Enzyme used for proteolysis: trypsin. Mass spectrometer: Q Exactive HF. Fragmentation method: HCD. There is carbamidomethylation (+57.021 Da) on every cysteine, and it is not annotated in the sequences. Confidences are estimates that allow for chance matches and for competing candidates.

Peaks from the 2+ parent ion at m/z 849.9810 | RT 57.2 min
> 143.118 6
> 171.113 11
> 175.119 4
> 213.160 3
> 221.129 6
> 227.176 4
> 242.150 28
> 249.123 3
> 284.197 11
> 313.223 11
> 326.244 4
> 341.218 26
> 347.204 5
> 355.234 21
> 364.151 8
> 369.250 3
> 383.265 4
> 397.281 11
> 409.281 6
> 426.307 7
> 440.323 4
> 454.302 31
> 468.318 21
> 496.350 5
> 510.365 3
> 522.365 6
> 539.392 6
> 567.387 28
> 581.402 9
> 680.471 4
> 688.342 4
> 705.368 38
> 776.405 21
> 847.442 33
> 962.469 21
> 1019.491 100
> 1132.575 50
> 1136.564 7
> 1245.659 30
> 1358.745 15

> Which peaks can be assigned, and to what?
ion	m/z
a2+	143.118
b2+	171.113
y1+	175.119
int. VL	213.160
int. LL	227.176
b3+	242.150
int. AVL	284.197
a4+	313.223
int. VLL	326.244
b4+	341.218
y3+	347.204
int. VAVL	383.265
int. AVLL	397.281
a5+	426.307
b5+	454.302
a6+	539.392
b6+	567.387
b7+	680.471
y6-NH3+	688.342
y6+	705.368
y7+	776.405
y8+	847.442
y9+	962.469
y10+	1019.491
y11+	1132.575
y12+	1245.659
y13+	1358.745

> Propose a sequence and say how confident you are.
AVAVLLIGDAAPNFATR
Estimated confidence: high, 99%

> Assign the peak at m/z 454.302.
m/z 454.302 represents b5+, namely the first 5 residues (AVAVL), charge 1+.

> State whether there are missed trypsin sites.
Zero missed sites.

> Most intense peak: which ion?
Identity of m/z 1019.491: y10+ - the last 10 residues (GDAAPNFATR), charge 1+.

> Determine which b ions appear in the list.
b2, b3, b4, b5, b6 and b7.